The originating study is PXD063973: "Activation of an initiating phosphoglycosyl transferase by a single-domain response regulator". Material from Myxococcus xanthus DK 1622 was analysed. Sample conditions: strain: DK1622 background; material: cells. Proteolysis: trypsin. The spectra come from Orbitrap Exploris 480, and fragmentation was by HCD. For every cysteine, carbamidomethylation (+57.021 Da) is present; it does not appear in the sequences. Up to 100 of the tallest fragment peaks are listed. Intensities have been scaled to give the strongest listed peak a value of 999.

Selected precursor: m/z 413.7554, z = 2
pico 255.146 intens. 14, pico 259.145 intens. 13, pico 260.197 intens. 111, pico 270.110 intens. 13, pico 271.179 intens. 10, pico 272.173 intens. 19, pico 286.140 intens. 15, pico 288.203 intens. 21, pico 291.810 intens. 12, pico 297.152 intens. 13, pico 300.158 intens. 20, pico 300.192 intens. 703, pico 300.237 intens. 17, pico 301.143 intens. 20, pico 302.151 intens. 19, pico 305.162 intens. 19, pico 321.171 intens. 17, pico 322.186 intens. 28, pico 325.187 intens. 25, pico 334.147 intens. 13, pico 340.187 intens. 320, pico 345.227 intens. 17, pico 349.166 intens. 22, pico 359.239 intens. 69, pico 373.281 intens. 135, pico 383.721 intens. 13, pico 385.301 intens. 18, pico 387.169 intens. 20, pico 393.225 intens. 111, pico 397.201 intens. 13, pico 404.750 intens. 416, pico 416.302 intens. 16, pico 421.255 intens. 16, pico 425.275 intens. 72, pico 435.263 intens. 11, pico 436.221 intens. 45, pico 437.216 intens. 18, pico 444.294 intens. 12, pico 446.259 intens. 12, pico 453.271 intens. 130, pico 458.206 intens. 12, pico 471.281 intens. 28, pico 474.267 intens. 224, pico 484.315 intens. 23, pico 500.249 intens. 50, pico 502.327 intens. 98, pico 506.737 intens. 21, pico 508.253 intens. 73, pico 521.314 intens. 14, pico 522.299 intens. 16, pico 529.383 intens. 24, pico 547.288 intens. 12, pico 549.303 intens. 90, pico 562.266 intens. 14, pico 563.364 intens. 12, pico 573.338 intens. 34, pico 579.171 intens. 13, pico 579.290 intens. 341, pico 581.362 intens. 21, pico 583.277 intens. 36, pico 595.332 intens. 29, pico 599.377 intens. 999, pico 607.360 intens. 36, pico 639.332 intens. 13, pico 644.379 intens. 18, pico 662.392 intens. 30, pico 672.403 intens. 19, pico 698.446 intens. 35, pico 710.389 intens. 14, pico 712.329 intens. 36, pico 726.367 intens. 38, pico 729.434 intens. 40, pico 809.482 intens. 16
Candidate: QVPELLK
How sure: low
Other possibilities: QVPELIK (low)
Neutral mass: 825.496 Da
Annotation for the leading candidate:
* 260.20 = y2
* 300.19 = y5 2+
* 325.19 = b3
* 340.19 = int. PEL
* 373.28 = y3
* 404.75 = parent-H2O 2+
* 436.22 = b4-H2O
* 453.27 = int. PELL
* 484.32 = y4-H2O
* 502.33 = y4
* 549.30 = b5-H2O
* 581.36 = y5-H2O
* 599.38 = y5
* 662.39 = b6-H2O
* 698.45 = y6